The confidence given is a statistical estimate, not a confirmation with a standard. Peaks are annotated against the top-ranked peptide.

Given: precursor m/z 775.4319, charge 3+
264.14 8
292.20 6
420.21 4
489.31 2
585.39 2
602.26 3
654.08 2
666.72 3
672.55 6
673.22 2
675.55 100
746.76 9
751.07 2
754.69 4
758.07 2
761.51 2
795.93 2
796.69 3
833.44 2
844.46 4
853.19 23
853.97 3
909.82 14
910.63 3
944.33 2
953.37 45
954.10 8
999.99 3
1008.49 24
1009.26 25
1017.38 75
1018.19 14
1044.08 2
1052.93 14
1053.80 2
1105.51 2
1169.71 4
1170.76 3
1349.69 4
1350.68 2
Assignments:
y7 761.51
y11 1169.71
y11++ 585.39
y12++ +H 654.08
y14++ +NA 746.76
y16++ +NV 853.19
y17++ +L 909.82
y18++ +S 953.37
y19++ +Q 1017.38
y20++ +A 1052.93
b2 +[Carbamidomethyl]-YA 292.20
b3 +Q 420.21
b7 833.44
b5-H2O 602.26
a2 264.14
y19-H2O++ or y19-NH3++ 1008.49
y11 iso1 1170.76
Assignment: [Carbamidomethyl]-YAQSLNVNAHPVIVGPITFVK
Estimated confidence: 85%
Modified residues: carbamidomethylation on the N-terminus; Molecular formula: C108H170N28O29; Calculated mass: 2323.2689 Da; Explained intensity: 54%; Species: Staphylococcus aureus; Measured neutral mass: 2323.274 Da; Residues whose order the peaks leave open: N6-V7, N8-A9, P11-V14, G15-K21

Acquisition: Sample: Staphylococcus aureus subsp. aureus str. Newman. Experimental condition: strain: Newman; material: cells; medium: chemically defined medium without methionine; treatment: methionine addition after methionine deprivation; dose: 10 mM methionine; time: 240 min after methionine addition; method: Orbitrap Elite, label-free. Enzyme used for proteolysis: trypsin. Dissociation method: CID. Fragment masses are of low resolution, good to about 0.5 m/z.